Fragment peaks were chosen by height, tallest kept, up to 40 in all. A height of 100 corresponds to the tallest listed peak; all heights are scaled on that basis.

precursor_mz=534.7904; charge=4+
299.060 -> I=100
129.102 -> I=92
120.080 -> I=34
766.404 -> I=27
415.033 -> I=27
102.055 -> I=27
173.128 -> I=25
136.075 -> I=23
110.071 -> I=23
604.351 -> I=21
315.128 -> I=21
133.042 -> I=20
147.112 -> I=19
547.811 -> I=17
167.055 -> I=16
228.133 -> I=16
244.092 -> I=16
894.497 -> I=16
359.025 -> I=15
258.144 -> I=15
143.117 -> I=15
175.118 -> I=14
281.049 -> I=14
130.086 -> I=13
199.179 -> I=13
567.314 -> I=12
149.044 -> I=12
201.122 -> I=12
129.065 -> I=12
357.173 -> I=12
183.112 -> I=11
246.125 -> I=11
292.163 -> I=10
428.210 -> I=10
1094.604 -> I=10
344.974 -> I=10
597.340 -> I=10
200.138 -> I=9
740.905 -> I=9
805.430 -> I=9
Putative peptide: INEAVEC(+57.02)LLSLKAQYKEK (0.99)
Modified residues: carbamidomethylation on C7 | Precursor error: +1.3 ppm | Matched intensity: 50% | Protein match: Bifunctional glutamate/proline--tRNA ligase (EPRS1, P07814) | Precursor neutral mass: 2135.132 Da | Order taken from the database: I1-N2, C7-L8, S10-L11, A13-Q14, Y15-E17
What each peak is:
299.060 -> I=100 "unassigned"
129.102 -> I=92 "y1-H2O"
120.080 -> I=34 "unassigned"
766.404 -> I=27 "y6"
415.033 -> I=27 "unassigned"
102.055 -> I=27 "E immonium"
173.128 -> I=25 "unassigned"
136.075 -> I=23 "Y immonium"
110.071 -> I=23 "unassigned"
604.351 -> I=21 "y10 2+"
315.128 -> I=21 "NEA internal"
133.042 -> I=20 "C(cam) immonium"
147.112 -> I=19 "y1"
547.811 -> I=17 "y9 2+"
167.055 -> I=16 "unassigned"
228.133 -> I=16 "b2"
244.092 -> I=16 "unassigned"
894.497 -> I=16 "y7"
359.025 -> I=15 "unassigned"
258.144 -> I=15 "y2-H2O"
143.117 -> I=15 "unassigned"
175.118 -> I=14 "unassigned"
281.049 -> I=14 "unassigned"
130.086 -> I=13 "y1-NH3"
199.179 -> I=13 "unassigned"
567.314 -> I=12 "y4"
149.044 -> I=12 "unassigned"
201.122 -> I=12 "unassigned"
129.065 -> I=12 "unassigned"
357.173 -> I=12 "b3"
183.112 -> I=11 "unassigned"
246.125 -> I=11 "unassigned"
292.163 -> I=10 "unassigned"
428.210 -> I=10 "b4"
1094.604 -> I=10 "y9"
344.974 -> I=10 "unassigned"
597.340 -> I=10 "unassigned"
200.138 -> I=9 "a2"
740.905 -> I=9 "y12 2+"
805.430 -> I=9 "y13 2+"

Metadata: This one is from Homo sapiens. Sample conditions: strain: ZR-75-1; material: cultured breast cancer cells; health: breast carcinoma cell line; method: label-free LC-MS/MS, Q Exactive. Digested with trypsin. Peptides were fragmented with HCD.